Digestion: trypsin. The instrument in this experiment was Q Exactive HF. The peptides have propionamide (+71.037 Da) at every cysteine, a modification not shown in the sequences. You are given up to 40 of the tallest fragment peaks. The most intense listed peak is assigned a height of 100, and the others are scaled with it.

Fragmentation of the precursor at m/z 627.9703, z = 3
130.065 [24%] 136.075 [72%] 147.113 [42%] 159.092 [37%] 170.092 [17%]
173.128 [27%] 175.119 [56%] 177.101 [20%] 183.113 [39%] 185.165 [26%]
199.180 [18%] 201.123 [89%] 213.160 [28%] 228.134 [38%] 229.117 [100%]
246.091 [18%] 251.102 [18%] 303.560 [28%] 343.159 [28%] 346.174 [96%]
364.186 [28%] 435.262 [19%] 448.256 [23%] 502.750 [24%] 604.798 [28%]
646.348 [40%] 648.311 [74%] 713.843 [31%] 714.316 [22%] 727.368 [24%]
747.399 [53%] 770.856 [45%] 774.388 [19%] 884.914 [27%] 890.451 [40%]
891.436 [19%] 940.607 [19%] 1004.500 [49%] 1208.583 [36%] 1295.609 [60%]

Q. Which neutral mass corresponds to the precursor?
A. The expression (m/z − 1.00728) × 3 evaluates to 1880.889 Da.

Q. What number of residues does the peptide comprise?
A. Peptide length = 16 residues.

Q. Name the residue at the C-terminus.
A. Arginine (R).

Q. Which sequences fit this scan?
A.
1. IDINMSGFNE[+14.0157]TDDLKR [0.90]

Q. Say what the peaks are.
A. 229.12: b2, 201.12: a2, 648.31: y11^2, 1295.61: y11, 175.12: y1, 747.40: y6, 1004.50: y8, 770.86: y13^2, 890.45: y7, 646.35: y5, 228.13: int. IN, 1208.58: y10, 713.84: y12^2, 343.16: int. DIN, 604.80: y10^2, 884.91: y15^2, 502.75: y8^2, 714.32: b7-17, 246.09: int. NM